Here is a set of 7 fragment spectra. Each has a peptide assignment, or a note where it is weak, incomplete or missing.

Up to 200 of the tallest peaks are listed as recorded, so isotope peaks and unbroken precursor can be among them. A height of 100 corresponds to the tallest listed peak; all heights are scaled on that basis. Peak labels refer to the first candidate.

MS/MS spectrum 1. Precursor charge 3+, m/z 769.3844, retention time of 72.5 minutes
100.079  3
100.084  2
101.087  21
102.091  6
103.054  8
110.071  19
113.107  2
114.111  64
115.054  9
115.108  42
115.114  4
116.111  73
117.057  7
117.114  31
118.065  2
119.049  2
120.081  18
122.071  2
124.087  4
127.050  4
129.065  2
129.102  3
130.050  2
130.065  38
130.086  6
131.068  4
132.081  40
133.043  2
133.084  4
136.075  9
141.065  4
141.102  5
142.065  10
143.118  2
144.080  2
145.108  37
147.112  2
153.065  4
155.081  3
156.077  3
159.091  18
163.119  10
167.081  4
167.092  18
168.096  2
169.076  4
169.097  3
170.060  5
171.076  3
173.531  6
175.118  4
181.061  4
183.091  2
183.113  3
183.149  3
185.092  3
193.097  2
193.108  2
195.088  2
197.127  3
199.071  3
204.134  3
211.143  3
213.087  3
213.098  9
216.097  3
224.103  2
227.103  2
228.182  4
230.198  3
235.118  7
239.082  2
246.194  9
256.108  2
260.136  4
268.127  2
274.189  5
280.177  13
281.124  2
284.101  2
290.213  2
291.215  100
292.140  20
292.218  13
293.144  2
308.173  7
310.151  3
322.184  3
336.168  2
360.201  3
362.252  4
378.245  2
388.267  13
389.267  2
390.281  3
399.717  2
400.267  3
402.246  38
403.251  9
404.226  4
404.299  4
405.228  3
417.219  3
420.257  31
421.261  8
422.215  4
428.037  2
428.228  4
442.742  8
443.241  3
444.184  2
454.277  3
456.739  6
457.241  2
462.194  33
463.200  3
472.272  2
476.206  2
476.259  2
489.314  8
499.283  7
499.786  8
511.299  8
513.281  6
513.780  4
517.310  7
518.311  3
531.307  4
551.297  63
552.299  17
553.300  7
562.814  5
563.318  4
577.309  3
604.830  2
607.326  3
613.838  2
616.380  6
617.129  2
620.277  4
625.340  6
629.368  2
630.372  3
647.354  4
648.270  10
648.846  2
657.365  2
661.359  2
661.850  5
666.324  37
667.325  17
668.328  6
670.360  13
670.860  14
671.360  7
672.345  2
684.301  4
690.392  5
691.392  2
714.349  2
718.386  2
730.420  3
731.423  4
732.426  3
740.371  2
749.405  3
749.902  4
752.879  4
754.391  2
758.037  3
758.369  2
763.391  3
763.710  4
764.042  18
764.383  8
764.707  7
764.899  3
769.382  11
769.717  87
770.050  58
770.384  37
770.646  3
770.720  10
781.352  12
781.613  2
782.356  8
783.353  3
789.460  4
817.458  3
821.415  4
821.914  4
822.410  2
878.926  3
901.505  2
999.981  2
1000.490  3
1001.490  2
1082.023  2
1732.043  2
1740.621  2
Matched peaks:
110.071: imm. H
114.111: reporter
115.108: reporter
115.114: reporter
116.111: reporter
117.114: reporter
136.075: imm. Y
145.108: whole tag
159.091: imm. W
274.189: y1-NH3
280.177: a1
291.215: y1
292.218: y1 iso1
308.173: b1
402.246: y2-H2O
403.251: y2-H2O iso1
420.257: y2
421.261: y2 iso1
551.297: y3
552.299: y3 iso1
553.300: y3 iso2
562.814: b8^2
563.318: b8^2 iso1
647.354: b4
661.359: b10-H2O^2
661.850: b10-NH3^2
666.324: y4
667.325: y4 iso1
668.328: y4 iso2
670.360: b10^2
670.860: b10^2 iso1
671.360: b10^2 iso2
754.391: b11-H2O^2
763.710: p-NH3^3
769.382: p^3
781.352: y5
782.356: y5 iso1
783.353: y5 iso2
999.981: y15^2
1000.490: y15^2 iso1
Rank 1: (itraq4)-YPIEH(cam)GIITNWDDMEK(itraq4), probability 70%; anything else, probability 30%

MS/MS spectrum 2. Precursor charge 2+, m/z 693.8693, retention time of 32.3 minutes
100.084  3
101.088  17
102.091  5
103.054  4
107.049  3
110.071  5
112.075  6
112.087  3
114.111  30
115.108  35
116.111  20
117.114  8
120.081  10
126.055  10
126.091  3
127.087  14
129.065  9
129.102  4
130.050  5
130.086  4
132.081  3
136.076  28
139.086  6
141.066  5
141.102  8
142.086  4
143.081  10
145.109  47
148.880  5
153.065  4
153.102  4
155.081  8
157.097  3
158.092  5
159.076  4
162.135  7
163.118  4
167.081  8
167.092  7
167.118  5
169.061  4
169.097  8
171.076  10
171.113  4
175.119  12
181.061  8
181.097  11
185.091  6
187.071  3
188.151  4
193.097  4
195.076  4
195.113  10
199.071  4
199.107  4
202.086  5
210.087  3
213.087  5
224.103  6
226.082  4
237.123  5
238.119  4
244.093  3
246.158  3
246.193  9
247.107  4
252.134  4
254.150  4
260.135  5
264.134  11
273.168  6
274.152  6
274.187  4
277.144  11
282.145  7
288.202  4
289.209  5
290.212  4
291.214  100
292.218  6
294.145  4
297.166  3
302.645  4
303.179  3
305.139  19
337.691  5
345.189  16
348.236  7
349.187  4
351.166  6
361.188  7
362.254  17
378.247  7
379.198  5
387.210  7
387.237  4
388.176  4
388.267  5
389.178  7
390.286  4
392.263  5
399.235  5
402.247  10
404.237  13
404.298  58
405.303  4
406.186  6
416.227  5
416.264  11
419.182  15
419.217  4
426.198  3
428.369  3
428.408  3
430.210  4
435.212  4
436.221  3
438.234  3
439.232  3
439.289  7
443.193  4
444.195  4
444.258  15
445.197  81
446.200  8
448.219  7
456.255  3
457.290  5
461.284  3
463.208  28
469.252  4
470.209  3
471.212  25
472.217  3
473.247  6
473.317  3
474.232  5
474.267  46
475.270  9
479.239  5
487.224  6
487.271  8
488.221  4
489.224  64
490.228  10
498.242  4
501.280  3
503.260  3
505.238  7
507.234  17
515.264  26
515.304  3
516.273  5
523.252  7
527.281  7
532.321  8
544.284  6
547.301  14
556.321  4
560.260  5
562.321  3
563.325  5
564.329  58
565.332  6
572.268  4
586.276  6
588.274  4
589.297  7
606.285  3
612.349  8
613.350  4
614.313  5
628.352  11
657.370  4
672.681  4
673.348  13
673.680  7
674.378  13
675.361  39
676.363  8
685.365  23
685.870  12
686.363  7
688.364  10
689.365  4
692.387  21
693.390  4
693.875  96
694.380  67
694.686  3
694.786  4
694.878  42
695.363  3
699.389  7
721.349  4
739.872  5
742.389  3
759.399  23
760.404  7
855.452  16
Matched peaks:
112.087: imm. R-NH3
114.111: reporter
115.108: reporter
116.111: reporter
117.114: reporter
145.109: whole tag
158.092: y1-NH3
175.119: y1
273.168: b1
288.202: y2
387.210: b2
456.255: y3-H2O
474.267: y3
475.270: y3 iso1
487.271: a3
498.242: b3-NH3
515.264: b3
572.268: y4-NH3
589.297: y4
628.352: b4
685.365: p-NH3^2
685.870: p-NH3^2 iso1
688.364: y5
689.365: y5 iso1
693.875: p^2
694.380: p^2 iso1
694.878: p^2 iso2
699.389: b5
759.399: y6
760.404: y6 iso1
855.452: y7-NH3
Rank 1: (itraq4)-QNQIAVDE(cam)IR, probability 40%; anything else, probability 60%

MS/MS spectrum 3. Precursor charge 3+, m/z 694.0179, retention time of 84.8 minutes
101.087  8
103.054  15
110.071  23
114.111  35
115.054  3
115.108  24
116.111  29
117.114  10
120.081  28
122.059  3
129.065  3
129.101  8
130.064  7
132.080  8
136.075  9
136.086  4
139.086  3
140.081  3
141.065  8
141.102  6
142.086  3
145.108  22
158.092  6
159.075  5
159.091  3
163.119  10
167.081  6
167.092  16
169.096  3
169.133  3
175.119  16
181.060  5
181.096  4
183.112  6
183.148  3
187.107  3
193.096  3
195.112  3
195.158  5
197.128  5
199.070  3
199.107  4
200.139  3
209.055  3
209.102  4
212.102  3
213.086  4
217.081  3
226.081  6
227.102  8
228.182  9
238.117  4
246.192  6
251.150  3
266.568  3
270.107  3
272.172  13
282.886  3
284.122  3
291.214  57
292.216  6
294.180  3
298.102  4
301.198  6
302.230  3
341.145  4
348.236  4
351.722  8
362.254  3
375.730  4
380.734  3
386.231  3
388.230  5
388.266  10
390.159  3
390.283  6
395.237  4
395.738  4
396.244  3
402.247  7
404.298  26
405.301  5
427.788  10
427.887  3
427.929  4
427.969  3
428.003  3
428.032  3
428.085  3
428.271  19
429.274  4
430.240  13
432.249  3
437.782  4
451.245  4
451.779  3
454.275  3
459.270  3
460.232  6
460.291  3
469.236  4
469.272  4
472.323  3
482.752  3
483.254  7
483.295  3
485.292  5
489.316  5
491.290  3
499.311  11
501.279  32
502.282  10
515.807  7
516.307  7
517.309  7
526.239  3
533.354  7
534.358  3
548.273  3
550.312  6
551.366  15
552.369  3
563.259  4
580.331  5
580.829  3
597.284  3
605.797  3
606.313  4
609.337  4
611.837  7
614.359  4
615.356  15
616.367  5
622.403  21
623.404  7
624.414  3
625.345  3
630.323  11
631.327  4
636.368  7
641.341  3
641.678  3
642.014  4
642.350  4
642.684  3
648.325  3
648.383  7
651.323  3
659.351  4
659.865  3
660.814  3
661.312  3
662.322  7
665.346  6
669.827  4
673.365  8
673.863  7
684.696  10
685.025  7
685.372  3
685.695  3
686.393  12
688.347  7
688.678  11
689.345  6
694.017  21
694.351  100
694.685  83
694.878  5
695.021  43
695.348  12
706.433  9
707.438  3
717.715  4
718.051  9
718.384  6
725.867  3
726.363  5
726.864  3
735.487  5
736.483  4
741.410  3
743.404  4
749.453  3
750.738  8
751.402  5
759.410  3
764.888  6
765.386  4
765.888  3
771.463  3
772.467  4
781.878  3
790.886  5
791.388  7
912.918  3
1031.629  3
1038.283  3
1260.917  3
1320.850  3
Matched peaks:
114.111: reporter
115.108: reporter
116.111: reporter
117.114: reporter
145.108: whole tag
158.092: y1-NH3
175.119: y1
482.752: y6^2
501.279: b3
502.282: b3 iso1
548.273: y7^2
563.259: y4
630.323: b4
631.327: b4 iso1
660.814: y9-NH3^2
661.312: y9-NH3^2 iso1
688.347: p-NH3^3
688.678: p-NH3^3 iso1
694.017: p^3
725.867: y10^2
726.363: y10^2 iso1
726.864: y10^2 iso2
743.404: b5
781.878: y11-NH3^2
Rank 1: (itraq4)-LQDEIQNMK(itraq4)EE(cam)MAR, probability 25%; (itraq4)-LQDEIQNMK(itraq4)EEM(cam)AR, probability 10%; anything else, probability 65%
Positional isomers that this scan does not fully resolve.

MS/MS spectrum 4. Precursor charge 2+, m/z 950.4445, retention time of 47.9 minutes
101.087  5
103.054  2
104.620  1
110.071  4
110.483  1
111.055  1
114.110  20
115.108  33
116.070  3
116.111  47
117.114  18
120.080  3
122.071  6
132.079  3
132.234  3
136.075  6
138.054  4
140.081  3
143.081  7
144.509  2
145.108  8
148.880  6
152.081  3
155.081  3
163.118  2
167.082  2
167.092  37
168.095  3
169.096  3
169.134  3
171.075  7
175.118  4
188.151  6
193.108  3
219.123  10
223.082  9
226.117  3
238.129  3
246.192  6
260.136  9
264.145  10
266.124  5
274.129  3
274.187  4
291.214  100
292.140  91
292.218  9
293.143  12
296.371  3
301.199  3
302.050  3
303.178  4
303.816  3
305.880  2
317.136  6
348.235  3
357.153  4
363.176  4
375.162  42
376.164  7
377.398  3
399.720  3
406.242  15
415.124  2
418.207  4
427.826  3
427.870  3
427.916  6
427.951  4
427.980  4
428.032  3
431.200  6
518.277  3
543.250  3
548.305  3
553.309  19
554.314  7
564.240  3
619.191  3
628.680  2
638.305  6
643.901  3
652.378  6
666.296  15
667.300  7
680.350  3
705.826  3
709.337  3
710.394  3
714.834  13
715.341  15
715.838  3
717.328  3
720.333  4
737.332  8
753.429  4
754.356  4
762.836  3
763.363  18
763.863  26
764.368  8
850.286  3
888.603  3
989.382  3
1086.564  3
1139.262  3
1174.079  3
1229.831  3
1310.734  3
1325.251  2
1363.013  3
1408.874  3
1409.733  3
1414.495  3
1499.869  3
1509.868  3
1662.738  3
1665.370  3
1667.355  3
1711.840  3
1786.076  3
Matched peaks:
110.071: imm. H
114.110: reporter
115.108: reporter
116.111: reporter
117.114: reporter
120.080: imm. F
136.075: imm. Y
145.108: whole tag
260.136: b1
274.187: y1-NH3
291.214: y1
292.218: y1 iso1
357.153: b2-H2O
363.176: internal PH(cam)A
375.162: b2
376.164: b2 iso1
406.242: y2
553.309: y3
554.314: y3 iso1
638.305: a4
652.378: y4
666.296: b4
667.300: b4 iso1
705.826: y10-H2O^2
709.337: a5
714.834: y10^2
715.341: y10^2 iso1
715.838: y10^2 iso2
737.332: b5
753.429: y5
754.356: y11-H2O^2
763.363: y11^2
763.863: y11^2 iso1
764.368: y11^2 iso2
Rank 1: (itraq4)-DDPH(cam)AC(cam)YSTVFDK(itraq4), probability 75%; anything else, probability 25%

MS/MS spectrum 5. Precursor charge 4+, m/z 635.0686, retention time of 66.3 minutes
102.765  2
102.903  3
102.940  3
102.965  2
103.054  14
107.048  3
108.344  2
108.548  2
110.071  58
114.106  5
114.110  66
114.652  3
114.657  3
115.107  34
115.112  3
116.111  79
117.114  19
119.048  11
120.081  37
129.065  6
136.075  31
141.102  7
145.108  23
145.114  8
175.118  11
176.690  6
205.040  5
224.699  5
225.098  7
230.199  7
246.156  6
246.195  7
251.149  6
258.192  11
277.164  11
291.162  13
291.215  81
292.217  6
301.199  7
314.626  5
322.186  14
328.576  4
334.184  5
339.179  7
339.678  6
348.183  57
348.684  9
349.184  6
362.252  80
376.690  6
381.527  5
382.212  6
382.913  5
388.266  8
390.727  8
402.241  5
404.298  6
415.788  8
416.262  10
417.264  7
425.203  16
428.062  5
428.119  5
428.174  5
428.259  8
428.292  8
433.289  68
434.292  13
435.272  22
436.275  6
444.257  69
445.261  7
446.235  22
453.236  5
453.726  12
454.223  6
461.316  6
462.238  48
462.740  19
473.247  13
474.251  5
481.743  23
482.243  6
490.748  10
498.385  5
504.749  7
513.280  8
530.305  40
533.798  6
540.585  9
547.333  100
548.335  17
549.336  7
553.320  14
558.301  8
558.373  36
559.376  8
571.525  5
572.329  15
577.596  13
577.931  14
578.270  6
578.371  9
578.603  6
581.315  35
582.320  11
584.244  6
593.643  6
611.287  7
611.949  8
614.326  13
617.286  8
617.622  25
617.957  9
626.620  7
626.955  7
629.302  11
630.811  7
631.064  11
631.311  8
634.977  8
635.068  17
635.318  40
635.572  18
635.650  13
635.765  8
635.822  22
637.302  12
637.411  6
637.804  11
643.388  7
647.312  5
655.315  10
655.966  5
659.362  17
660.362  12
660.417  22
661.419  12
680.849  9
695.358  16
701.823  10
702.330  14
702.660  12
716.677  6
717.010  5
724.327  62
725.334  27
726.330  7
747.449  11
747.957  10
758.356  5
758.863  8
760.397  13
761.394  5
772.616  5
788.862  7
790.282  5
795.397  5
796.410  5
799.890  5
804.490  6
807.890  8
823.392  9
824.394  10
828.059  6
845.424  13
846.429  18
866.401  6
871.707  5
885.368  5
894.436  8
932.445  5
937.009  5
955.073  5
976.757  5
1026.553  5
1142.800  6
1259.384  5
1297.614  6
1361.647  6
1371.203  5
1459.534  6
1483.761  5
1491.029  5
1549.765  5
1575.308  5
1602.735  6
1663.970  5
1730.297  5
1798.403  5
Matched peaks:
110.071: imm. H
114.106: reporter
114.110: reporter
115.107: reporter
115.112: reporter
116.111: reporter
117.114: reporter
120.081: imm. F
145.108: whole tag
230.199: a1
258.192: b1
291.162: b4^2
291.215: y1
292.217: y1 iso1
339.179: b5-H2O^2
339.678: b5-H2O^2 iso1
348.183: b5^2
348.684: b5^2 iso1
349.184: b5^2 iso2
362.252: y2
416.262: a3
433.289: y3
434.292: y3 iso1
444.257: b3
445.261: b3 iso1
453.236: b7-H2O^2
453.726: b7-NH3^2
454.223: b7-NH3^2 iso1
462.238: b7^2
462.740: b7^2 iso1
530.305: y4-NH3
547.333: y4
548.335: y4 iso1
549.336: y4 iso2
553.320: a4
581.315: b4
582.320: b4 iso1
630.811: p-NH3^4
631.064: p-NH3^4 iso1
631.311: p-NH3^4 iso2
635.068: p^4
635.318: p^4 iso1
635.572: p^4 iso2
635.822: p^4 iso3
637.302: y10^2
637.804: y10^2 iso1
643.388: y5-NH3
660.417: y5
661.419: y5 iso1
695.358: b5
701.823: y11^2
702.330: y11^2 iso1
Rank 1: (itraq4)-LGEHNIDVLEGNEQFINAAK(itraq4) with a calcium ion in place of two protons (+37.947 Da); the site is not settled, probability 90%

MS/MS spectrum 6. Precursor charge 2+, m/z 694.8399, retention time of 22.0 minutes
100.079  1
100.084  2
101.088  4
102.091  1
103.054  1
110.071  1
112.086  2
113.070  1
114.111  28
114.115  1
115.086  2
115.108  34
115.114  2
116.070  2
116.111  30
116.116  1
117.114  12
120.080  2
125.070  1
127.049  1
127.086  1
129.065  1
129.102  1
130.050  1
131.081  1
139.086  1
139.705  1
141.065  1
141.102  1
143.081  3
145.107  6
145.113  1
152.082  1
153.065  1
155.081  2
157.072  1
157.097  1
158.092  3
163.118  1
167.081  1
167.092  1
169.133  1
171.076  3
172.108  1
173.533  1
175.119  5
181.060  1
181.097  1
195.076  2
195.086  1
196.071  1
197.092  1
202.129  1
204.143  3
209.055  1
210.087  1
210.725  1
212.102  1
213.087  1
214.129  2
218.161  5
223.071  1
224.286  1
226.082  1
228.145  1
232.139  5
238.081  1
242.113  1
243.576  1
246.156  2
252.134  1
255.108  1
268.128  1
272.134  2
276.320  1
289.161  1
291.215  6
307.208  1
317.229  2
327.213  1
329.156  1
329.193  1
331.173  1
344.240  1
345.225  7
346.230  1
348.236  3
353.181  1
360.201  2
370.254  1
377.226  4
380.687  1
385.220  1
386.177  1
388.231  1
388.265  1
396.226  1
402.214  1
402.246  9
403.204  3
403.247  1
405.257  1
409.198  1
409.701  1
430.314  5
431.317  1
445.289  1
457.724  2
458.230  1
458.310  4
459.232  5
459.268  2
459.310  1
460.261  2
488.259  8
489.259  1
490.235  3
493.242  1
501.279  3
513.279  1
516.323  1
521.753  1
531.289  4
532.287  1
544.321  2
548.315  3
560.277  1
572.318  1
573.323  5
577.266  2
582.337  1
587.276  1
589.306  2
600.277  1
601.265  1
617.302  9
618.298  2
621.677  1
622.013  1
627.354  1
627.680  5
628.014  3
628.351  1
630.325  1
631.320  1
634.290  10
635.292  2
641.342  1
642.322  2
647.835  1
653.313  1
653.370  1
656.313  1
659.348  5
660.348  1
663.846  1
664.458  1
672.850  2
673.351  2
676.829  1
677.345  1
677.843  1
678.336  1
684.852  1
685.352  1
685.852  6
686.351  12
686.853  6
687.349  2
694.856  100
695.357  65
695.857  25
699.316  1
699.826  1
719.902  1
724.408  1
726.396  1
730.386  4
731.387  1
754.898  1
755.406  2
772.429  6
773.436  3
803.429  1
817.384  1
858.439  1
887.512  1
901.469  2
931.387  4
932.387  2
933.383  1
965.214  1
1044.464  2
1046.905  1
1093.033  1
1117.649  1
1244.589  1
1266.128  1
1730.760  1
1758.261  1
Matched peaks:
112.086: imm. R-NH3
114.111: reporter
114.115: reporter
115.108: reporter
115.114: reporter
116.111: reporter
116.116: reporter
117.114: reporter
145.107: whole tag
158.092: y1-NH3
175.119: y1
204.143: a1
214.129: y2-H2O
232.139: b1
272.134: y3-NH3
289.161: y3
317.229: a2
327.213: b2-H2O
329.156: y4-NH3
345.225: b2
346.230: b2 iso1
386.177: y5-NH3
403.204: y5
430.314: a3
431.317: a3 iso1
458.310: b3
459.310: b3 iso1
490.235: y6
577.266: y7
634.290: y8
635.292: y8 iso1
755.406: b6
931.387: y11
932.387: y11 iso1
933.383: y11 iso2
1044.464: y12
Rank 1: (itraq4)-SLLE(-h2o)GEGSSGGGGR, probability 45%; (itraq4)-SLLEGE(-h2o)GSSGGGGR, probability 45%
Positional isomers that this scan does not fully resolve.

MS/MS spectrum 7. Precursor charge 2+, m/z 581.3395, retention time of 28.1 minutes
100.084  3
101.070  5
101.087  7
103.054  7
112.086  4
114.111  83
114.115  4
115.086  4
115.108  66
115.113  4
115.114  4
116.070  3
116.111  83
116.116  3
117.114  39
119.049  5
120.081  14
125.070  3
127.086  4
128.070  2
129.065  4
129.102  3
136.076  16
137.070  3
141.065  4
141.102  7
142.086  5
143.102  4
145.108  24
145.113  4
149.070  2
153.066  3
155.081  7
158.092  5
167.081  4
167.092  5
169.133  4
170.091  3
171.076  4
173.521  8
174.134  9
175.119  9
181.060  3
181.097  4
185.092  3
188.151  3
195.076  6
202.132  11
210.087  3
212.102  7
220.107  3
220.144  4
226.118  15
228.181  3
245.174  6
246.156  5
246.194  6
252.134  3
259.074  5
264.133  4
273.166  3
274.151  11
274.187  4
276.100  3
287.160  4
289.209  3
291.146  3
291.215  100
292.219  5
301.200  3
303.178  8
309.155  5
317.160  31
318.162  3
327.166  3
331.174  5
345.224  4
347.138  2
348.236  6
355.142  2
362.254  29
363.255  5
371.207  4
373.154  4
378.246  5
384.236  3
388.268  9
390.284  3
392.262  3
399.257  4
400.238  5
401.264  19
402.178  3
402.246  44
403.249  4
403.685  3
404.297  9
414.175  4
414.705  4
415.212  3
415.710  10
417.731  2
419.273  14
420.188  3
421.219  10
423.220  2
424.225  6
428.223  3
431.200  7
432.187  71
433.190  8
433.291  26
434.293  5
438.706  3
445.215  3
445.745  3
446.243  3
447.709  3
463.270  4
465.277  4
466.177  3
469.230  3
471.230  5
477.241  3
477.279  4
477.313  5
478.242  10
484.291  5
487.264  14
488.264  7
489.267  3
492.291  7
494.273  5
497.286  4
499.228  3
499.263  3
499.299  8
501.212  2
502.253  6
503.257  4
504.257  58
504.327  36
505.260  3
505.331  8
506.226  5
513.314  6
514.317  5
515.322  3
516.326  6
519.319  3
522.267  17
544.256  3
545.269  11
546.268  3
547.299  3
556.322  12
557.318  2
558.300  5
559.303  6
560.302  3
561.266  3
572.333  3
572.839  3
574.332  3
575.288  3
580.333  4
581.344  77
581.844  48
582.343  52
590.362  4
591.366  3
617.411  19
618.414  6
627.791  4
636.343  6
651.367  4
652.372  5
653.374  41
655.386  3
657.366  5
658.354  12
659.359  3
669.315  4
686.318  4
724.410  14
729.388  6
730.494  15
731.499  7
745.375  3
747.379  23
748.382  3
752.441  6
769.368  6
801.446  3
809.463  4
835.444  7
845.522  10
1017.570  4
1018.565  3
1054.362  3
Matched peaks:
114.111: reporter
114.115: reporter
115.108: reporter
115.113: reporter
115.114: reporter
116.111: reporter
116.116: reporter
117.114: reporter
145.108: whole tag
174.134: a1
202.132: b1
274.187: y1-NH3
291.215: y1
292.219: y1 iso1
317.160: b2
318.162: b2 iso1
345.224: y2-NH3
362.254: y2
363.255: y2 iso1
414.175: b3-H2O
432.187: b3
433.190: b3 iso1
433.291: y3
434.293: y3 iso1
504.327: y4
505.331: y4 iso1
545.269: b4
546.268: b4 iso1
572.333: p-H2O^2
572.839: p-H2O^2 iso1
581.344: p^2
581.844: p^2 iso1
582.343: p^2 iso2
617.411: y5
618.414: y5 iso1
658.354: b5
659.359: b5 iso1
729.388: b6
730.494: y6
731.499: y6 iso1
845.522: y7
Rank 1: (itraq4)-GN(deam)DIIAAAK(itraq4), probability 99%

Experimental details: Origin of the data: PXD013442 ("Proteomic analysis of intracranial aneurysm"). Sample species: Homo sapiens. Recorded for this sample: material: brain vessel tissue; groups in itraq mix: control and three intracranial aneurysm subgroups (pooled). Peptides were generated by digestion with trypsin. Fragmentation: HCD; instrument: LTQ Orbitrap.